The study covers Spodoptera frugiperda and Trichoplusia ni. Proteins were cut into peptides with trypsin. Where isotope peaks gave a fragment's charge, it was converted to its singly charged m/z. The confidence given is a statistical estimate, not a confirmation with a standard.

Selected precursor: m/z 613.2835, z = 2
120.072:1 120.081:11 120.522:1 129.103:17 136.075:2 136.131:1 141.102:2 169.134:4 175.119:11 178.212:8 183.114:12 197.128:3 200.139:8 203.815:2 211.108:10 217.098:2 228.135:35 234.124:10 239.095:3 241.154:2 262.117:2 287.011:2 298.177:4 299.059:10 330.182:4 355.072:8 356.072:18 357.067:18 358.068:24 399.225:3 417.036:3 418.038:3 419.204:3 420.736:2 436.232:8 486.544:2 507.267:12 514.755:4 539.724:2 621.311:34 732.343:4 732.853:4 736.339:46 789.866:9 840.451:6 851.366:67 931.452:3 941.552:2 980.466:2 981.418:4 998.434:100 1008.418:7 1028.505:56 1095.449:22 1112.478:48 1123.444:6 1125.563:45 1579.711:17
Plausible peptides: {"INFDDNANFR": 0.99}
Mods: none; Calculated mass: 1224.5523 Da; Error: +0.1 ppm; Intensity explained: 56%; Backbone bonds with an ion: 8 of 9; From protein: Succinate--CoA ligase [GDP-forming] subunit beta, mitochondrial (LOC113492603, A0A7E5VCC1); Residues: 251-260; Protein's organism: Trichoplusia ni; Precursor neutral mass: 1224.552 Da
Fragment ions:
mz,ion
998.43,y8
851.37,y7
1112.48,y9
736.34,y6
228.14,b2
621.31,y5
1095.45,y9-17
507.27,y4
175.12,y1
120.08,immonium F
234.12,int NF-28
211.11,b2-17
200.14,a2
436.23,y3
419.20,y3-17
262.12,int NF